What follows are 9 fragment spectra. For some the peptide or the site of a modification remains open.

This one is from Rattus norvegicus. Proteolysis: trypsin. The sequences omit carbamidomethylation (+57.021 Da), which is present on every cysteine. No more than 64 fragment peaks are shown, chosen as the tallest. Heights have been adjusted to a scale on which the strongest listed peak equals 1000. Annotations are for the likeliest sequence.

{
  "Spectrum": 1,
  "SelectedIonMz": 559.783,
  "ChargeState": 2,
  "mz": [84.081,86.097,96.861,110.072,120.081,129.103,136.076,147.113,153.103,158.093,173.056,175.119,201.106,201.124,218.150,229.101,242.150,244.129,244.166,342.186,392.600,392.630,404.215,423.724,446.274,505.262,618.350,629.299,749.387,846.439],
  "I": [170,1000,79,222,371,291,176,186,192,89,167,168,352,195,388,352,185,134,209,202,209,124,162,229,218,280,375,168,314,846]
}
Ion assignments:
147.11: y1 +K
218.15: y2 +A
404.22: y4 +AD
505.26: y5 +T
618.35: y6 +L
749.39: y7 +M
846.44: y8 +P
423.72: y8²⁺
173.06: b2 +DG
129.10: y1-H2O
201.12: y2-NH3
244.13: a3
201.11: int PM-CO
229.10: int PM
342.19: int PML
629.30: int PMLTAD
84.08: immonium K-NH3
86.10: immonium L/I
First choice: DGVPMLTADAK via the M+1 peak (prob. 99%)
Molecular formula: C47H80N12O17S
Theoretical neutral mass: 1116.5485 Da
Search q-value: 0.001
Measured neutral mass: 1117.551 Da (M+1 peak)

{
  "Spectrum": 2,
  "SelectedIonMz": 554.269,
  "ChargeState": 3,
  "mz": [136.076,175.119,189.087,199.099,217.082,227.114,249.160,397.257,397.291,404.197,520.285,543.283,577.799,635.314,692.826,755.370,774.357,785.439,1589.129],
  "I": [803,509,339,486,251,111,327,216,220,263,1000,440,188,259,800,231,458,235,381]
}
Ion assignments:
175.12: y1 +R
543.28: y5
755.37: y7 +PD
520.29: y9²⁺ +KR
577.80: y10²⁺ +D
635.31: y11²⁺ +D
692.83: y12²⁺ +D
774.36: y13²⁺ +Y
249.16: a2
136.08: immonium Y
First choice: IYDDDKRPDGVPDR (prob. 99%)
Molecular formula: C70H109N21O26
Theoretical neutral mass: 1659.7853 Da
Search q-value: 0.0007
Measured neutral mass: 1659.785 Da

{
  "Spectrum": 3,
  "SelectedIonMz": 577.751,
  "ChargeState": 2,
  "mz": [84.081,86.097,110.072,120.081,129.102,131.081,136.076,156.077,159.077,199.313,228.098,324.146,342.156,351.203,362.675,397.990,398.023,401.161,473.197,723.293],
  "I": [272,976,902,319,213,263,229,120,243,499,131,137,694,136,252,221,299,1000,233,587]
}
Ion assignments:
342.16: y2 +HW
473.20: y3 +M
723.29: y5 +SY
159.08: b2 +AS
324.15: y2-H2O
228.10: b3-H2O
131.08: a2
110.07: immonium H
136.08: immonium Y
First choice: ASSSVSYMHW (prob. 90%)
Molecular formula: C51H71N13O16S
Theoretical neutral mass: 1153.4862 Da
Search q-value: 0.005
Measured neutral mass: 1153.487 Da

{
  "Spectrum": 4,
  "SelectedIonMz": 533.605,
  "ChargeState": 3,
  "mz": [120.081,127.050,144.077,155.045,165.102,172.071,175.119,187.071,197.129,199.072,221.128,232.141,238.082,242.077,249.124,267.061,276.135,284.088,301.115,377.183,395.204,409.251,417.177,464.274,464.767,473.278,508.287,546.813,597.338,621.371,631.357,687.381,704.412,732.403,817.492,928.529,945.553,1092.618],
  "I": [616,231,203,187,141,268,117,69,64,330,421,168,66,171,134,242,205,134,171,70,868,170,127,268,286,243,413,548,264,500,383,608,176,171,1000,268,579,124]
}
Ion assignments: none
First choice: no peptide assigned
Measured neutral mass: 1597.793 Da

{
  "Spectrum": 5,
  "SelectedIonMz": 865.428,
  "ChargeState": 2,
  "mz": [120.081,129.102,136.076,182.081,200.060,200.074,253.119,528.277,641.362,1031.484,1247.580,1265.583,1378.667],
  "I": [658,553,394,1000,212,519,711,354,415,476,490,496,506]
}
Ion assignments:
182.08: y1 +Y
253.12: y2 +A
641.36: b6
1031.48: b9 +CTE
1265.58: b11 +FS
1378.67: b12 +L
1247.58: b11-H2O
120.08: immonium F
136.08: immonium Y
First choice: IKENGVCTEFSLVAY (prob. 90%)
Molecular formula: C77H120N18O25S
Theoretical neutral mass: 1728.8393 Da
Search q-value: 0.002
Measured neutral mass: 1728.841 Da

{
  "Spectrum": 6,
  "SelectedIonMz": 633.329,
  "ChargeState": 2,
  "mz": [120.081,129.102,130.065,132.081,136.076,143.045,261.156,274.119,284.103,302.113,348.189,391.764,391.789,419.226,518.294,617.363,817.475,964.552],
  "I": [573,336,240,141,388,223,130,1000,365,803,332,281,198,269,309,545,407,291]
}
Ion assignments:
261.16: y2 +NK
348.19: y3 +S
419.23: y4 +A
518.29: y5 +V
617.36: y6 +V
817.48: y8 +SI
964.55: y9 +F
302.11: b2 +DW
129.10: y1-H2O
284.10: b2-H2O
274.12: a2
120.08: immonium F
First choice: DWFSIVVASNK (prob. 99%)
Molecular formula: C59H88N14O17
Theoretical neutral mass: 1264.6452 Da
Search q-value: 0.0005
Measured neutral mass: 1264.643 Da

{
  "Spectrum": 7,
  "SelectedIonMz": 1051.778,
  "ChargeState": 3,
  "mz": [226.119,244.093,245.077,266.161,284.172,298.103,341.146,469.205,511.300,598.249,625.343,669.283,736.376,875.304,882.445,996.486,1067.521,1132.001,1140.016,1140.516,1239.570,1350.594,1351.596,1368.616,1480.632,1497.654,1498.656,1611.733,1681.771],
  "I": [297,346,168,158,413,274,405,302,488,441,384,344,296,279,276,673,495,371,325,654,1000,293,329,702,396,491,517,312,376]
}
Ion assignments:
284.17: y2 +HK
511.30: y5 +GGI
625.34: y6 +N
882.45: y8 +Q[Deamidated]Q
996.49: y9 +N
1067.52: y10 +A
1239.57: y12 +GD
1368.62: y13 +E
1497.65: y14 +E
1681.77: y16 +AL
1140.02: y21²⁺
875.30: b8
266.16: y2-H2O
736.38: y7-NH3
1350.59: y13-H2O
1351.60: y13-NH3
1480.63: y14-NH3
298.10: b3-NH3
226.12: int PQ
244.09: int NE
245.08: int ED
341.15: int PQD
469.21: int PQDQ
598.25: int PQDQE
669.28: int PQDQEA
1140.52: y21²⁺ isotope
1498.66: y14 isotope
First choice: ANEDDENSPQDQEALEEGDANQ[Deamidated]QNGGIHK (prob. 45%); alternatively ANEDDENSPQDQEALEEGDANQQN[Deamidated]GGIHK (prob. 20%); alternatively ANEDDENSPQDQEALEEGDANQQ[Deamidated]NGGIHK (prob. 15%); alternatively ANEDDENSPQDQEALEEGDAN[Deamidated]QQNGGIHK (prob. 5%)
The peaks do not settle the modification site.
Measured neutral mass: 3152.312 Da

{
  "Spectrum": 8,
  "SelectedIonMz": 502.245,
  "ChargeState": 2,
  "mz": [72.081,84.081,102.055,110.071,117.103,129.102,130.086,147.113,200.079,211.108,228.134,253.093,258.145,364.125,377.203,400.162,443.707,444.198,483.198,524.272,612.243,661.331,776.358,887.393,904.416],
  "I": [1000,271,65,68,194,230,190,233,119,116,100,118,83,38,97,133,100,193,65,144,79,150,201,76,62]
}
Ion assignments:
147.11: y1 +K
377.20: y3 +TE
524.27: y4 +F
661.33: y5 +H
776.36: y6 +D
904.42: y7 +Q
228.13: b2 +VQ
129.10: y1-H2O
130.09: y1-NH3
258.15: y2-H2O
887.39: y7-NH3
443.71: y7-H2O²⁺
444.20: y7-NH3²⁺
211.11: b2-NH3
253.09: int DH
400.16: int DHF
72.08: immonium V
84.08: immonium K-NH3
102.06: immonium E
110.07: immonium H
First choice: VQDHFTEK (prob. 99%)
Molecular formula: C44H66N12O15
Theoretical neutral mass: 1002.4771 Da
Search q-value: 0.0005
Measured neutral mass: 1002.475 Da

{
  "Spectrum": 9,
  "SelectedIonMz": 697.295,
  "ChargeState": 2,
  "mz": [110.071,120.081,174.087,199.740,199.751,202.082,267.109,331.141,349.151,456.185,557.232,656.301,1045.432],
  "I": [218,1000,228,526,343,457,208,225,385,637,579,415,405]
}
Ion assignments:
456.19: y4
557.23: y5 +T
656.30: y6 +V
1045.43: y9 +TCQ
202.08: b2 +NS
349.15: b3 +F
331.14: b3-H2O
174.09: a2
267.11: int HE
110.07: immonium H
120.08: immonium F
First choice: NSFTCQVTHEGN (prob. 90%)
Molecular formula: C56H84N18O22S
Theoretical neutral mass: 1392.5728 Da
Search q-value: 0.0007
Measured neutral mass: 1392.575 Da